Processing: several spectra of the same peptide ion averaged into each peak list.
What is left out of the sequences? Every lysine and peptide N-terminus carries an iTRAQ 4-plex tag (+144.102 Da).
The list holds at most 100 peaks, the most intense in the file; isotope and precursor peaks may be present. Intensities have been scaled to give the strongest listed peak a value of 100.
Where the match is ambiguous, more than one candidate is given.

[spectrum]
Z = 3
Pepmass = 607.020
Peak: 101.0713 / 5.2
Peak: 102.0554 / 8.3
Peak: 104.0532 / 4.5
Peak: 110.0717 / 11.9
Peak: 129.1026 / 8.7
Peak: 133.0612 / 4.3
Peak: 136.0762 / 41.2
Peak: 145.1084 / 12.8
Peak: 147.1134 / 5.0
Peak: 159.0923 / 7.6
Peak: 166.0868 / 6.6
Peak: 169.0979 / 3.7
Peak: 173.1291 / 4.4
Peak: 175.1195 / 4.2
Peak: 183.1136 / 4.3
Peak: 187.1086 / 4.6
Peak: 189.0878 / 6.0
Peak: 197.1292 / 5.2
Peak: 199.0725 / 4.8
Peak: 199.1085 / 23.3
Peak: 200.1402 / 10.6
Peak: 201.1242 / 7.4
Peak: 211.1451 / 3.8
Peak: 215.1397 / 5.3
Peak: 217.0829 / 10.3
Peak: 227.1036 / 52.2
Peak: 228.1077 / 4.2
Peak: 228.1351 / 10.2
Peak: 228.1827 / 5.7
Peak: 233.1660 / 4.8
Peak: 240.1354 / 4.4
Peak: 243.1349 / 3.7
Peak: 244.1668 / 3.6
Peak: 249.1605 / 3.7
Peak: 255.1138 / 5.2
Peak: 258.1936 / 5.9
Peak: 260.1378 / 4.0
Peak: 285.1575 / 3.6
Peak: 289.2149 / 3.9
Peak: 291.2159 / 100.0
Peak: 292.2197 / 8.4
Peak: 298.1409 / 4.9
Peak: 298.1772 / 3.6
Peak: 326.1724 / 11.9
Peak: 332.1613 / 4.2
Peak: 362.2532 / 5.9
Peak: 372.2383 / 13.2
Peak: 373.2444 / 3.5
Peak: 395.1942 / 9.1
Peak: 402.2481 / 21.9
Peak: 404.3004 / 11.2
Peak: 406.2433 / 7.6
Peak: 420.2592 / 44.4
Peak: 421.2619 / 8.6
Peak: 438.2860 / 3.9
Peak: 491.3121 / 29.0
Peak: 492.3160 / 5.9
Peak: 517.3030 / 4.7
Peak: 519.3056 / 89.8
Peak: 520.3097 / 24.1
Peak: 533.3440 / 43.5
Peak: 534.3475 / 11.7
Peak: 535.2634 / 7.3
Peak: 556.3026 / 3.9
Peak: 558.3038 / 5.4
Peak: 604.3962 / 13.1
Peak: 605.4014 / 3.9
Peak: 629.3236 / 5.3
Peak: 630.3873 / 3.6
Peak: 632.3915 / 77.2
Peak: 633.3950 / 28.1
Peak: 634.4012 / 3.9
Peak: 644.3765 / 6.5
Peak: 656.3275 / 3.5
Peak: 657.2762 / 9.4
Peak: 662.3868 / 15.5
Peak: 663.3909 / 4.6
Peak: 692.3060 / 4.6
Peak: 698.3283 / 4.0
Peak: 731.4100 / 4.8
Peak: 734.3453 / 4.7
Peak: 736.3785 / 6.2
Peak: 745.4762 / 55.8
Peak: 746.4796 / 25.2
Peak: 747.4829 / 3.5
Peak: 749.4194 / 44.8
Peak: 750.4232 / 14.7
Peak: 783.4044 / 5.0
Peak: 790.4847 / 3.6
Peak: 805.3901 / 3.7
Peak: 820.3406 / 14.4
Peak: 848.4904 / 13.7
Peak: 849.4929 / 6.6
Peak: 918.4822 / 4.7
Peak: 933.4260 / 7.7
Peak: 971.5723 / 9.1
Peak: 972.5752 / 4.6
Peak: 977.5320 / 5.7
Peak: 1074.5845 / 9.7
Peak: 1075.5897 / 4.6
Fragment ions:
* 291.2159 = y1+
* 420.2592 = y2+
* 533.3440 = y3+
* 662.3868 = y4+
* 749.4194 = y5+
* 848.4904 = y6+
* 977.5320 = y7+
* 1074.5845 = y8+
* 258.1936 = b1+
* 372.2383 = b2+
* 519.3056 = b3+
* 632.3915 = b4+
* 745.4762 = b5+
* 971.5723 = b7+
* 402.2481 = y2-H2O+
* 644.3765 = y4-H2O+
* 731.4100 = y5-H2O+
* 491.3121 = a3+
* 604.3962 = a4+
* 169.0979 = int. VS-H2O
* 187.1086 = int. VS
* 189.0878 = int. SE-CO
* 199.0725 = int. SE-H2O
* 199.1085 = int. PE-CO
* 211.1451 = int. LP
* 215.1397 = int. EL-CO
* 217.0829 = int. SE
* 227.1036 = int. PE
* 243.1349 = int. EL
* 326.1724 = int. PEV
* 102.0554 = immonium E
* 145.1084 = cleaved tag
* 228.1077 = int. PE 13C
* 292.2197 = y1+ 13C
* 373.2444 = b2+ 13C
* 421.2619 = y2+ 13C
* 492.3160 = a3+ 13C
* 520.3097 = b3+ 13C
* 534.3475 = y3+ 13C
* 605.4014 = a4+ 13C
* 633.3950 = b4+ 13C
* 634.4012 = b4+ 13C2
* 663.3909 = y4+ 13C
* 746.4796 = b5+ 13C
* 747.4829 = b5+ 13C2
* 750.4232 = y5+ 13C
* 849.4929 = y6+ 13C
* 972.5752 = b7+ 13C
* 1075.5897 = y8+ 13C
Peptide: LNFILPEVSELEK
Match confidence: secure, 99%
Molecular formula: C79[13C]6H139N17[15N]2O24 | Theoretical neutral mass: 1818.0382 Da | Stretches of unproven order: none

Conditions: The sample originates from Plasmodium falciparum. Fragmentation method: HCD.